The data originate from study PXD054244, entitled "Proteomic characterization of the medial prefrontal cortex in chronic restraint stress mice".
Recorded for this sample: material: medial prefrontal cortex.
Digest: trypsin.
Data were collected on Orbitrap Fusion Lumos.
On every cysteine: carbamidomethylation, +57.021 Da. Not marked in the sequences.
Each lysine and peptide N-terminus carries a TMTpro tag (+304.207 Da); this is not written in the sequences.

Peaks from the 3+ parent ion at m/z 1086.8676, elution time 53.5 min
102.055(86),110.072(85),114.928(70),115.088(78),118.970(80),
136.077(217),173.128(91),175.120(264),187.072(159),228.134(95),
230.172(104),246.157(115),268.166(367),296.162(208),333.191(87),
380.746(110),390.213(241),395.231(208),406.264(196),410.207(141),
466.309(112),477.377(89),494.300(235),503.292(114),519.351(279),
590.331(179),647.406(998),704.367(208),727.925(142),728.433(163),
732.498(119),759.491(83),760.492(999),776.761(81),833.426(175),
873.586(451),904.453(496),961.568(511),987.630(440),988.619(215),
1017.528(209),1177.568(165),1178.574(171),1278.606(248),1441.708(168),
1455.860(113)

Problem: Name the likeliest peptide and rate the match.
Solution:
1. TLQLLNVGEEDDGEYTCLAENSLGSAR (0.99)

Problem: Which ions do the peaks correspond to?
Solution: b4+ at 760.492, b3+ at 647.406, y9+ at 904.453, b5+ at 873.586, b6+ at 987.630, b2+ at 519.351, y1+ at 175.120, y12+ at 1278.606, y4+ at 390.213, imm(Y) at 136.077, y10+ at 1017.528, y7+ at 704.367, b1+ at 406.264, y6+ at 590.331, y8+ at 833.426, y11+ isotope at 1178.574, y11+ at 1177.568, internal GE at 187.072, a4+ at 732.498, y2+ at 246.157, y5+ at 503.292, internal LN at 228.134, y3+ at 333.191, imm(E) at 102.055